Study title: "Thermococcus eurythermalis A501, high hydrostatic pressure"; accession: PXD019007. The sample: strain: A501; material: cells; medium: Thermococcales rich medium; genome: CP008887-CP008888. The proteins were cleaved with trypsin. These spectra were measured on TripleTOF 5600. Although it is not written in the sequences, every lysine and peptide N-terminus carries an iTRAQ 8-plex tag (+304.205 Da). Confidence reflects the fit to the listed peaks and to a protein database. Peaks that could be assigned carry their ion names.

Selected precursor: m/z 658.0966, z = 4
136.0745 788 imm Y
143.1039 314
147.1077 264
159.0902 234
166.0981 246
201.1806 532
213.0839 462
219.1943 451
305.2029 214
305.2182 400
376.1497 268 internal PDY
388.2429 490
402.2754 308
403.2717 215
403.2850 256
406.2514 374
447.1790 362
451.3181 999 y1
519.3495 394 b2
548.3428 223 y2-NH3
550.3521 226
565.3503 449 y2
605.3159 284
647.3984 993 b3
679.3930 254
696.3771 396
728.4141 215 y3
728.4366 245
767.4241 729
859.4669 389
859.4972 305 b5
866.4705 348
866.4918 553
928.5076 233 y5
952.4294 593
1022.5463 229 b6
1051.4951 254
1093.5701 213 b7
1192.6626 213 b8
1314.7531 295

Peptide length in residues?
17 residues in total.

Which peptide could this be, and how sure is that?
TLQPDYAVFFSQEAYNK
How sure: 0.99

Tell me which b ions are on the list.
b2, b3, b5, b6, b7 and b8.

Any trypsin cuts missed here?
Missed sites: 0.

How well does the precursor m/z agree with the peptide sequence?
Against the calculated m/z of 658.0994, the error is -4.3 ppm.

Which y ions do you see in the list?
y1, y2, y3 and y5.